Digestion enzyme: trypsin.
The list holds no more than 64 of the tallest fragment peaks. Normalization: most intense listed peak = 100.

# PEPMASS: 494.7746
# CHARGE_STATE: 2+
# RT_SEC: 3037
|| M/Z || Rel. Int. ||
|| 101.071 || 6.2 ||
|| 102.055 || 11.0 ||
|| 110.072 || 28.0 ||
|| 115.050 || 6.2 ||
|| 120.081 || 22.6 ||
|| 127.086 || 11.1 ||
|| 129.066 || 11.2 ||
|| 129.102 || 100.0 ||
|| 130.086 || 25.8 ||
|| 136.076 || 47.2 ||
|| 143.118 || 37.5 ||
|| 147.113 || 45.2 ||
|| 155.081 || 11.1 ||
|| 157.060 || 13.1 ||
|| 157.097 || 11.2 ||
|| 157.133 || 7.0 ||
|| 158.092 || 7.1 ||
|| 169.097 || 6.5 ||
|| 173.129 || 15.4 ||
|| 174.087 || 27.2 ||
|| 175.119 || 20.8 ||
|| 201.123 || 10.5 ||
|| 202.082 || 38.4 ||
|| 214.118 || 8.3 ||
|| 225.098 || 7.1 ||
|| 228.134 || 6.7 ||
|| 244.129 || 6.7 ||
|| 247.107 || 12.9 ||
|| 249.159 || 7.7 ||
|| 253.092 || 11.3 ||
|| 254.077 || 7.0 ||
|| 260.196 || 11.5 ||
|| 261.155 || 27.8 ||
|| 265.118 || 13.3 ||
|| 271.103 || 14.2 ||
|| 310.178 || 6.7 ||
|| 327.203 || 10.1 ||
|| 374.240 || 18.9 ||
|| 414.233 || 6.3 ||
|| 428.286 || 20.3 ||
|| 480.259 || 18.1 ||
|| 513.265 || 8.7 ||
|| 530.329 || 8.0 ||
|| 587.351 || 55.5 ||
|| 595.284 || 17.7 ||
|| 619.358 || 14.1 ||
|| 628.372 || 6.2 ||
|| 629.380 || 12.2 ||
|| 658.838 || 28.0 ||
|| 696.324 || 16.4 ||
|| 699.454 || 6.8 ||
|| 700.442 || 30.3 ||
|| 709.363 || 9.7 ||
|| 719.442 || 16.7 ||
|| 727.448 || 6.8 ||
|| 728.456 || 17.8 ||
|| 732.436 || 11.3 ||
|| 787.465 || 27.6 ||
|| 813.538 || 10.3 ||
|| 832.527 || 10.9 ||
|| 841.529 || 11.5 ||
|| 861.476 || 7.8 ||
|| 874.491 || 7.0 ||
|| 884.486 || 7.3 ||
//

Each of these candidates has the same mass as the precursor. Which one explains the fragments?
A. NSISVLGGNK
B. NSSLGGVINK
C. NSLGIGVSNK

B: NSSLGGVINK. Series b and y, matched ions: 6 for A, 8 for B and 5 for C.

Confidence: 0.99
Ion assignments: 129.102 -> y1-H2O, 587.351 -> y6, 147.113 -> y1, 202.082 -> b2, 261.155 -> y2, 787.465 -> y8, 174.087 -> a2, 130.086 -> y1-NH3, 374.240 -> y3, 271.103 -> b3-H2O, 327.203 -> internal-VIN, 214.118 -> internal-GGV, 530.329 -> y5, 874.491 -> y9, 244.129 -> y2-NH3, 228.134 -> internal-LGG